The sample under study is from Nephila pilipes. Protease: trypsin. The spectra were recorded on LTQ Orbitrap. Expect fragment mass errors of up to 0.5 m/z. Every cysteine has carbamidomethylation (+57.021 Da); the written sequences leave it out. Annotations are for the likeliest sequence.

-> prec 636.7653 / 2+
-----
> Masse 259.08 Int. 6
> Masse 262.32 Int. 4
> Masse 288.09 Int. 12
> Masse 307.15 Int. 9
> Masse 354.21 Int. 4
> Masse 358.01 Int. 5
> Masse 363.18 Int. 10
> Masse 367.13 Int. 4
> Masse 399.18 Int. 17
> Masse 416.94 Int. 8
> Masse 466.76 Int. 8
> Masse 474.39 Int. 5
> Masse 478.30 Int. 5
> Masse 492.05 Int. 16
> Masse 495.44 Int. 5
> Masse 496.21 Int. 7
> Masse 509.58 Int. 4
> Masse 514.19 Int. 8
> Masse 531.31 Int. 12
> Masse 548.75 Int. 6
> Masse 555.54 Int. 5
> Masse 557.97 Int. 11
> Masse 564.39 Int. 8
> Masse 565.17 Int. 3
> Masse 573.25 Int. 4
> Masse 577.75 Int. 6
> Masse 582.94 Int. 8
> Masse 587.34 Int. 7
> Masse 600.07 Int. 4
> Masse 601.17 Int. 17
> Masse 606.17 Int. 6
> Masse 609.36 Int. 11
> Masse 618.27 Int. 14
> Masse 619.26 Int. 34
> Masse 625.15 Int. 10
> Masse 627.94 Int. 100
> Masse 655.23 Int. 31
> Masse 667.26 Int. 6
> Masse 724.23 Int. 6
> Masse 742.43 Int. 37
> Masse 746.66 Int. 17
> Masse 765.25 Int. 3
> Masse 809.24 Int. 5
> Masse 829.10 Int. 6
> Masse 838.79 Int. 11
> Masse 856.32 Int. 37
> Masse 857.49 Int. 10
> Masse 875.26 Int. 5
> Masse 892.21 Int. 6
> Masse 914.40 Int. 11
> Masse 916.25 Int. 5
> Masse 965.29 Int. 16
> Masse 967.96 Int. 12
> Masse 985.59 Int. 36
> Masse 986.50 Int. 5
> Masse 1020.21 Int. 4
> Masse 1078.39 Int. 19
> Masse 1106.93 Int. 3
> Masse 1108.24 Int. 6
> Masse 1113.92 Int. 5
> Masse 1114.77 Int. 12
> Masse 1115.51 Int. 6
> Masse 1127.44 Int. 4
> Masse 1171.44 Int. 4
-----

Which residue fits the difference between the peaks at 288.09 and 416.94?
Gap of 128.85 observed, consistent with residue mass 129.04 for glutamate (E).

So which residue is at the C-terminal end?
Lysine, i.e. K.

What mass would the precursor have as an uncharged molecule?
Neutral mass = 2 × (m/z − 1.00728) = 1271.516 Da.

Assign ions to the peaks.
{"627.94": "prec-H2O++", "856.32": "y7", "742.43": "y6", "985.59": "y8", "655.23": "y5", "601.17": "b6-NH3", "399.18": "b4-H2O", "492.05": "y4", "618.27": "b6", "288.09": "b3", "531.31": "b5", "557.97": "y9++", "857.49": "y7 M+1", "363.18": "y3", "416.94": "b4", "514.19": "b5-NH3", "892.21": "b8-H2O", "724.23": "y6-H2O", "986.50": "y8 M+1", "1171.44": "y10", "262.32": "y2"}

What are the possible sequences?
TGEENSYETDK
Posterior probability: 99%

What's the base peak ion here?
mz=627.94; ion=prec-H2O++; description=the whole peptide after loss of water